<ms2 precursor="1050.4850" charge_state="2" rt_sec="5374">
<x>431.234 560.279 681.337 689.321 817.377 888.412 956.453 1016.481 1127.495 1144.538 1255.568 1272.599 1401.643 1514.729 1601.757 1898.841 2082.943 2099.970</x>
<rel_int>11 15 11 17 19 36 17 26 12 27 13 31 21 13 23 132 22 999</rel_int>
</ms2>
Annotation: y(3) 431.234, y(4) 560.279, b(9)-H2O 681.337, y(5) 689.321, y(6) 817.377, y(7) 888.412, b(11) 956.453, y(8) 1016.481, y(9)-NH3 1127.495, y(9) 1144.538, y(10)-NH3 1255.568, y(10) 1272.599, y(11) 1401.643, y(12) 1514.729, y(13) 1601.757, precursor 2099.970
Call: GGAGGAQSLEQQQAQEEQQR (confidence 99%)
PTMs: none
Molecular formula: C82H134N30O35
Calculated monoisotopic mass: 2098.9628 Da
Share of listed intensity explained: 89%
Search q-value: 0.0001
Neutral mass: 2098.955 Da
Stretches of unproven order: G1-Q7, Q18-R20

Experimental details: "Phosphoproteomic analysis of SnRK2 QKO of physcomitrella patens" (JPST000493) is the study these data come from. Sample details: organism: Physcomitrella patens. enzyme=trypsin. Instrument for these spectra: TripleTOF 5600.